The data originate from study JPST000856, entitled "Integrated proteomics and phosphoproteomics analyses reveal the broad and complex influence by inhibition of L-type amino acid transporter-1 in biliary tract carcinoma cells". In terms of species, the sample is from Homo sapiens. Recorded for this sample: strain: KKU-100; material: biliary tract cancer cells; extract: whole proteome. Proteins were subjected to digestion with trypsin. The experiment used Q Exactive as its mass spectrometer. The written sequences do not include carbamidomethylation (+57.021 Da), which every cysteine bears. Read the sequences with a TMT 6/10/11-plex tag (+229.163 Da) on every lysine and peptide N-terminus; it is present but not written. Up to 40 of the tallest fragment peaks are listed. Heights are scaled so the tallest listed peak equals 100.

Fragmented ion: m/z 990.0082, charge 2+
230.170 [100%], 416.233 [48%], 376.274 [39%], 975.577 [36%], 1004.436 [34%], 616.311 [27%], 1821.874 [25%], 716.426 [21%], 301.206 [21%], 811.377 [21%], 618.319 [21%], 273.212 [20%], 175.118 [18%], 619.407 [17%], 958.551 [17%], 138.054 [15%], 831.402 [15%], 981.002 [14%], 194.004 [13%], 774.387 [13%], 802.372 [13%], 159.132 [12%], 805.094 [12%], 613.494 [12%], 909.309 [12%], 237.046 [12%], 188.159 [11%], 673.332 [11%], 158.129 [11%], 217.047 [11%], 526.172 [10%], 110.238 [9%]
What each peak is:
whole tag 230.170
b2 416.233
y1 376.274
y6 975.577
b8 1004.436
b4 616.311
y4-NH3 716.426
b1 301.206
a1 273.212
y3 619.407
y6-NH3 958.551
precursor-H2O++ 981.002
b6 802.372
b5 673.332
Top hit: ADAEGESDLENSRK - 99%
Modifications: only the fixed ones
Calculated monoisotopic mass: 1978.0009 Da
Precursor mass error: +0.5 ppm
Backbone bonds with an ion: 8 of 13
Source protein: Talin-1 (TLN1, Q9Y490)
Residues: 842-855
Organism: Homo sapiens
Precursor neutral mass: 1978.002 Da